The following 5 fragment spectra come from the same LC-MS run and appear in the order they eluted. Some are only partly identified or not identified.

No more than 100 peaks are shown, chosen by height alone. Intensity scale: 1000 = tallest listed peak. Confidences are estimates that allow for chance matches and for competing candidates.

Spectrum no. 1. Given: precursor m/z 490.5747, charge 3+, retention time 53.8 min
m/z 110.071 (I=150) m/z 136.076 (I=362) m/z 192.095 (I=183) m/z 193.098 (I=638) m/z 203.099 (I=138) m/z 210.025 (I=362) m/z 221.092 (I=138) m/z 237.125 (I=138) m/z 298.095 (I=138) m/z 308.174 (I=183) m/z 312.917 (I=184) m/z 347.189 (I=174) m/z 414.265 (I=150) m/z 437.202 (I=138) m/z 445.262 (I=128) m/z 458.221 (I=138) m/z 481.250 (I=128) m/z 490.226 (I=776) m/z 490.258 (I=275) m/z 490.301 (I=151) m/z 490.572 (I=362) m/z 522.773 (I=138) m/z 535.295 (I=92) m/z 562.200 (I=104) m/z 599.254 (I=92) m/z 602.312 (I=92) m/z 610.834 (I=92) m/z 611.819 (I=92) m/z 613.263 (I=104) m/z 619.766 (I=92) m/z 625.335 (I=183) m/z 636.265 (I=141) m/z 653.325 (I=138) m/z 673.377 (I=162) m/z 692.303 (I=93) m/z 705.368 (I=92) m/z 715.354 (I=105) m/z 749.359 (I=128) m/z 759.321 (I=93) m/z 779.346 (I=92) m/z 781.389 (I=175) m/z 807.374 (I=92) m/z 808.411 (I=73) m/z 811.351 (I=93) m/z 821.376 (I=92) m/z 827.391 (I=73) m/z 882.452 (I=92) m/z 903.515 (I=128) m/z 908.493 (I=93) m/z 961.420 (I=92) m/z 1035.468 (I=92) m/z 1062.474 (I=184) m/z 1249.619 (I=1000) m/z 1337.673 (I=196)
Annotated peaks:
136.076,Imm-Y
193.098,a_2+
221.092,b_2+
535.295,y_5+
673.377,y_6-H2O+
692.303,b_7+
779.346,b_8+
1249.619,y_12+
Sequence: GYTGANQSRMAVSK (prob. 85%)
Calculated monoisotopic mass: 1468.7093 Da
Error: -4.8 ppm
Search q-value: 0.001

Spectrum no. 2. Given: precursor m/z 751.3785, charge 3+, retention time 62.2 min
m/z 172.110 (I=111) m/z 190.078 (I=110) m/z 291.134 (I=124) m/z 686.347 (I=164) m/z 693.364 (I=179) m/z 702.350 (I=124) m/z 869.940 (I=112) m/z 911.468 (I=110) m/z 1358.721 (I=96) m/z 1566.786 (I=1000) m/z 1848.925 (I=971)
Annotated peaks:
686.347,b_6+
911.468,b_8+
1566.786,y_15+
1848.925,b_17+
Sequence: ISWLEGQPQDAVGRSHSGLSK (prob. 60%)

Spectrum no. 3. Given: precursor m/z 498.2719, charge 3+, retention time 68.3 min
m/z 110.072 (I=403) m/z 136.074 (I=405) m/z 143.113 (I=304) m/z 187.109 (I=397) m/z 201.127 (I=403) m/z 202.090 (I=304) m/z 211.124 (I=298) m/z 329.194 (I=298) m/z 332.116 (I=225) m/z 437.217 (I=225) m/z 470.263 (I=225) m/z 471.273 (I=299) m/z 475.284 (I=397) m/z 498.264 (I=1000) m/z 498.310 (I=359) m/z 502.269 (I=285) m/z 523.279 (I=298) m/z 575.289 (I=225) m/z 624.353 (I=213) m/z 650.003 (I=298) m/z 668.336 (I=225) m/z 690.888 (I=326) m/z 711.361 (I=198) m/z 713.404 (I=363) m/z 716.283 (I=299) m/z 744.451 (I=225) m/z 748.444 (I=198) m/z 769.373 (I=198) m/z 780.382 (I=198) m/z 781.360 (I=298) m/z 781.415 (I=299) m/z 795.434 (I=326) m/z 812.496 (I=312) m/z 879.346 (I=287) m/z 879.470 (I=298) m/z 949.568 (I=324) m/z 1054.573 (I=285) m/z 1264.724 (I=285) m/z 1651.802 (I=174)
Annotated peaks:
110.072,Imm-H
201.127,a_2+
329.194,y_3+
475.284,y_9++
523.279,b_10-H2O++
624.353,y_12-NH3++
780.382,b_7+
812.496,y_8+
879.470,b_8+
949.568,y_9+
1264.724,y_12+
Sequence: LDDTVHVVIATPGR (prob. 90%)
Calculated monoisotopic mass: 1491.8045 Da
Error: -7.1 ppm
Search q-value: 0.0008

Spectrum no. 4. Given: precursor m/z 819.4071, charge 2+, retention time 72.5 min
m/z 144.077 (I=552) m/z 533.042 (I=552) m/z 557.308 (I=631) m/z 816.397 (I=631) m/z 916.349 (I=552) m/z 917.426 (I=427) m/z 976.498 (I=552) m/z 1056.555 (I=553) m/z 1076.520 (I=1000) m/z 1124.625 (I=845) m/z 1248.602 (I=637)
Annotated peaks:
816.397,b_8+
1076.520,b_10+
1248.602,b_12+
Sequence: AISIQSSEM(+15.99)IATNTR (prob. 60%)

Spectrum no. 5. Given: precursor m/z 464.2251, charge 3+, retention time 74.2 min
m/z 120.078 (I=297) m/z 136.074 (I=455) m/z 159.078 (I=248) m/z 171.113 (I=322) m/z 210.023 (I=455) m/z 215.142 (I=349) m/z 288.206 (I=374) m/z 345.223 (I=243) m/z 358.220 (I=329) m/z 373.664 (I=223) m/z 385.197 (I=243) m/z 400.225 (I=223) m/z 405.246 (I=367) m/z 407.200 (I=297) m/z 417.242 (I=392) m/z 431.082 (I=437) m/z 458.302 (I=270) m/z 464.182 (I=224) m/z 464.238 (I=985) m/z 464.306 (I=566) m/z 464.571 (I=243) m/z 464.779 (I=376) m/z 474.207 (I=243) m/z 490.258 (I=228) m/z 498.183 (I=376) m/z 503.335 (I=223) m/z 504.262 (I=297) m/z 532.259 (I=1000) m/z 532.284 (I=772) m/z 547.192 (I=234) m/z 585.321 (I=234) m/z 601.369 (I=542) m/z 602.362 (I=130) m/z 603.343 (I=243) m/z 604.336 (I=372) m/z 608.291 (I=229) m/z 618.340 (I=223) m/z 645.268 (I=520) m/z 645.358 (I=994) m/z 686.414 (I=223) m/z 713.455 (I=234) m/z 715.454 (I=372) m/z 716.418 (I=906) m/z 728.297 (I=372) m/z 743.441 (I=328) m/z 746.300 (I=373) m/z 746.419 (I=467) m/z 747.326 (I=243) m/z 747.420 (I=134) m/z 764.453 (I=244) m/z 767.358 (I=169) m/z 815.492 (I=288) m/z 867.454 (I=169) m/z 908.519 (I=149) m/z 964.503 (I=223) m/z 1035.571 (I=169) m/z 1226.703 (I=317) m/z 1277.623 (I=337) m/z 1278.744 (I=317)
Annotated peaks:
120.078,Imm-F
288.206,y_2+
373.664,b_7++
400.225,y_3-NH3+
417.242,y_3+
532.284,y_4+
645.268,b_6+
645.358,y_5+
728.297,b_7-H2O+
746.300,b_7+
746.419,y_6+
747.420,y_6+ isotope
964.503,y_8+
Sequence: DSSHAFTLDELR (prob. 90%)
Calculated monoisotopic mass: 1389.6525 Da
Error: +0.7 ppm
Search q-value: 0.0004

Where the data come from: Source species: Homo sapiens. Sample conditions: strain: MDA-MB-231; material: isolated autophagosomes. The protease here was trypsin. Measured on LTQ Orbitrap Velos.